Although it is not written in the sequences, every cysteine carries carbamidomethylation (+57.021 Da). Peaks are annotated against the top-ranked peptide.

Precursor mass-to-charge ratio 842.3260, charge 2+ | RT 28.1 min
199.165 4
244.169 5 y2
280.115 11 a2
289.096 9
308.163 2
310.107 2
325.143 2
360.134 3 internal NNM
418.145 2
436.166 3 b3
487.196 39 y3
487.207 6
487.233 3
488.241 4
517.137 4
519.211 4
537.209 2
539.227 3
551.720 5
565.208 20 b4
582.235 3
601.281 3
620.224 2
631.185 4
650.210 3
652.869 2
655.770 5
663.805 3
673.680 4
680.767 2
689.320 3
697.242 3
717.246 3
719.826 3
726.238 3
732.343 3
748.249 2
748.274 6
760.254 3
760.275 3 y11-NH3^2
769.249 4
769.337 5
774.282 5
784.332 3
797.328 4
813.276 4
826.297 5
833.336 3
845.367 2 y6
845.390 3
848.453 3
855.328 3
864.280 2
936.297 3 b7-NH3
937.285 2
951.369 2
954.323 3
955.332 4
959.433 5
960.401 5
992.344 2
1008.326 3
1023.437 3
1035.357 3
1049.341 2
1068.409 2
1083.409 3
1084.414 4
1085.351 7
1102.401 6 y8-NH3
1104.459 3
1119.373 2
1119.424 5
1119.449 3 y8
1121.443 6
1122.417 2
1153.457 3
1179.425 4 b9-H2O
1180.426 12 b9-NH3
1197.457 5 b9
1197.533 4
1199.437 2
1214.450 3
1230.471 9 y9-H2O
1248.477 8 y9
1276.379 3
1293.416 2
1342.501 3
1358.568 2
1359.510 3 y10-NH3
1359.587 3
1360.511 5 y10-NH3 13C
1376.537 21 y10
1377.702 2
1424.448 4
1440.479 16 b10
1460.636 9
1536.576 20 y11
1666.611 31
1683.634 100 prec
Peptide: FCQECNNMLY(ph)PK (0.99)
Mods: phosphorylation on Y10; Formula: C68H103N18O24PS3; Precursor mass error: +4.9 ppm; Backbone bonds with an ion: 7 of 11; From protein: DNA-directed RNA polymerase II subunit RPB9 (POLR2I, P36954); Taxon: Homo sapiens; Order not shown by the fragments: C5-N6, N7-L9, P11-K12

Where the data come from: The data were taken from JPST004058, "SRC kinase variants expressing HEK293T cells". Sample species: Homo sapiens. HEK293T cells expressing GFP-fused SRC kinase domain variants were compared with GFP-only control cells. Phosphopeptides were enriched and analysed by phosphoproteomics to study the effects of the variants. The sample: strain: HEK293T; material: cell lysate; extract: TiO2 phosphopeptide enrichment. Protease for the digest: trypsin.